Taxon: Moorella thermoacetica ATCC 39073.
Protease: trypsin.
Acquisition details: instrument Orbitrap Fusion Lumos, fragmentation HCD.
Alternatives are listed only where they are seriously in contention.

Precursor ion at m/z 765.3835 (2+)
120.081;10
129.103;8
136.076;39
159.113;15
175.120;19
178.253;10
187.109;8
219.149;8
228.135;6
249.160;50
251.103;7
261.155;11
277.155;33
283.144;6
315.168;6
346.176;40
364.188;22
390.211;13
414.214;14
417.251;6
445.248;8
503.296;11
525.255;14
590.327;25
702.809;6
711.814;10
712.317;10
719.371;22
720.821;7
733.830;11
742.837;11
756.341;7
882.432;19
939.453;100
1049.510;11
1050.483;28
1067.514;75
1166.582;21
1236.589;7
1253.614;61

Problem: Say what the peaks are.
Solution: y1 (175.120), y3 (390.211), y4 (503.296), y5 (590.327), y6 (719.371), y7 (882.432), y8 (939.453), y9 (1067.514), y10 (1166.582), y11 (1253.614), b2 (277.155), b3 (364.188), y9-H2O (1049.510), y9-NH3 (1050.483), y9-H2O 2+ (525.255), y11-NH3 (1236.589), b3-H2O (346.176), b4-H2O (445.248), a2 (249.160), internal SV-CO (159.113), internal SV (187.109), internal VQ (228.135), internal YS (251.103), internal SVQ (315.168), Imm-Y (136.076)

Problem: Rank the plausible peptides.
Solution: LYSVQGYESLSQR
Assignment confidence: confident
Competing matches: none

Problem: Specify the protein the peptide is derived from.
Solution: Uncharacterized protein (Moth_0696, Q2RKM4), residues 135 to 147; number of other genes with the same peptide: 2.

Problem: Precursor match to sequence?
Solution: m/z (calc) = 765.3834; error = +0.2 ppm.